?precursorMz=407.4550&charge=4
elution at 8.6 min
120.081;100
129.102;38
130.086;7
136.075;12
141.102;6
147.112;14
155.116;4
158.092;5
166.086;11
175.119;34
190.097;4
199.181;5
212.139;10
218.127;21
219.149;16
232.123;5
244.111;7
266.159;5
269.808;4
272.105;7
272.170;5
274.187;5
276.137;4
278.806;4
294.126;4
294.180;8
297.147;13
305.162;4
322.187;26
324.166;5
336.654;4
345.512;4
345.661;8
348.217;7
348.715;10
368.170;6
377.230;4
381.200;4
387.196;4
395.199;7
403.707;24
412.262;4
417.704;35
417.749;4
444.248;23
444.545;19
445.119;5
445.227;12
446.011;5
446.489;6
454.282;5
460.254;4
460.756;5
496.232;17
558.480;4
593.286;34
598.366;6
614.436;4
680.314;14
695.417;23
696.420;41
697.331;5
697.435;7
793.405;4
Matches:
* HKNMSVHLSPC[+71.0371]FR: fairly high
PTMs: propionamide on C11; Calculated monoisotopic mass: 1625.7919 Da; Precursor error: -0.6 ppm; Intensity explained: 42%; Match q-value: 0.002; Protein's organism: Homo sapiens
Ions assigned: 175.119 y1, 322.187 y2, 496.232 y3, 593.286 y4, 297.147 y4^2+, 680.314 y5, 793.405 y6, 266.159 b2, 417.704 b7^2+, 278.806 b7^3+, 345.512 b9^3+, 158.092 y1-NH3, 305.162 y2-NH3, 244.111 int PC[+71.0371]-CO, 272.105 int PC[+71.0371], 324.166 int SVH, 120.081 immonium F

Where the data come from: Sample organism: Homo sapiens. Sample conditions: strain: 786-O; material: cell lysate immunoprecipitate; health: clear cell renal cell carcinoma; treatment: MG132; time: 6 h; extract: anti-WRNIP1 immunoprecipitation. Digestion was done with trypsin. Fragmentation was carried out by HCD, with Q Exactive HF as the instrument.